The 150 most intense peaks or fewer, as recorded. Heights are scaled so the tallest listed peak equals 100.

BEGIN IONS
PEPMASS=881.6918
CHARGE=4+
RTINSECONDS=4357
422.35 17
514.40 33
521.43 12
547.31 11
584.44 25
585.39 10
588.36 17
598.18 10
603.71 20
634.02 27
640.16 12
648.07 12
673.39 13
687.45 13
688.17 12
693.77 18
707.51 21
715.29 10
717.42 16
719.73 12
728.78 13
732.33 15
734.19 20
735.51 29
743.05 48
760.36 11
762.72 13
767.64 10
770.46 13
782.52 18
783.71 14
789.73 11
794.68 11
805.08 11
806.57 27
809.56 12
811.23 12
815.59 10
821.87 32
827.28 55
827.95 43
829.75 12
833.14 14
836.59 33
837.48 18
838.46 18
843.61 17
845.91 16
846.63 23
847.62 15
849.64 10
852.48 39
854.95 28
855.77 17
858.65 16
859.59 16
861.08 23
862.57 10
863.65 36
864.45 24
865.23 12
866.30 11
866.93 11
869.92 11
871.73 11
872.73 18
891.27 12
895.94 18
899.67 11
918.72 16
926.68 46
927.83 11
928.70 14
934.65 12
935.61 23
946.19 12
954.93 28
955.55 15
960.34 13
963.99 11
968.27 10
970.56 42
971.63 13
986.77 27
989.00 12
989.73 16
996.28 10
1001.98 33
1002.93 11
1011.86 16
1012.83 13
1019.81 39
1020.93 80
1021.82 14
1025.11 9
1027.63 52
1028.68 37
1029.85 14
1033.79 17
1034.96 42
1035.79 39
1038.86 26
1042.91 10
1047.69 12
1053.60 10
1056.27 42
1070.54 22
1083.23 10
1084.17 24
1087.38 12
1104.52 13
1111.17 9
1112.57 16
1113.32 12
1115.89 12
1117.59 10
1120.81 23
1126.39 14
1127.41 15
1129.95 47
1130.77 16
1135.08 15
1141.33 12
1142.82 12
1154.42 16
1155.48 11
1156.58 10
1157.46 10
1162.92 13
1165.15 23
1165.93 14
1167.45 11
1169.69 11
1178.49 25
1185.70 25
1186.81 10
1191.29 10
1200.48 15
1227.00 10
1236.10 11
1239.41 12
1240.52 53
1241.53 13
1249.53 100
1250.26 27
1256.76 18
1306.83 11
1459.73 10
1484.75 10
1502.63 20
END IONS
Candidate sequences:
#1 AGGHSFGGVGVTPAAFAPQATAITTANTGMNFVFQK: 0.99
Formula: C158H239N43O47S
Calculated mass: 3522.7354 Da
Residues the ladder does not order: A1-V9, P13-A14, P18-A20, T21-I23, N27-T28, G29-M30, N31-F32, F34-K36
Assigned peaks: {"1249.53": "y(24)++", "1020.93": "y(19)++", "827.28": "b(10)+", "1027.63": "b(12)+", "743.05": "b(17)++", "1129.95": "y(21)++", "926.68": "b(11)+", "970.56": "y(8)+", "1056.27": "y(20)++", "1028.68": "b(12)+ M+1", "514.40": "b(12)++", "1185.70": "y(10)+", "1084.17": "b(24)++", "1165.15": "y(22)++", "782.52": "y(6)+", "1256.76": "y(11)+", "1033.79": "b(23)++", "422.35": "y(3)+", "971.63": "y(8)+ M+1", "770.46": "b(9)+", "521.43": "y(4)+", "891.27": "b(20)++", "927.83": "b(11)+ M+1", "1484.75": "b(17)+ or y(30)++", "1186.81": "y(10)+ M+1"}

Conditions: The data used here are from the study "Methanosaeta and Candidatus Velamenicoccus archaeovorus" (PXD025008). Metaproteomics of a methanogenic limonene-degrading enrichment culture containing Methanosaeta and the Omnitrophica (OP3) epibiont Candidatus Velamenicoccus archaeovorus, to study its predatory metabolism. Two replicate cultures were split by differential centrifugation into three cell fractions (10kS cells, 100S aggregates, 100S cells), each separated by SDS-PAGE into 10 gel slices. Conditions of this sample: run type: fraction series; organism: Methanosaeta and Candidatus Velamenicoccus archaeovorus (enrichment culture); material: cells; medium: methanogenic medium with limonene as carbon source; extract: 10 000 S pellet (10kS cells); fraction: gel slice 01. Peptides were produced with trypsin as the protease. Spectra were recorded on LTQ Orbitrap Velos using CID fragmentation. Fragment tolerance: 0.5 m/z.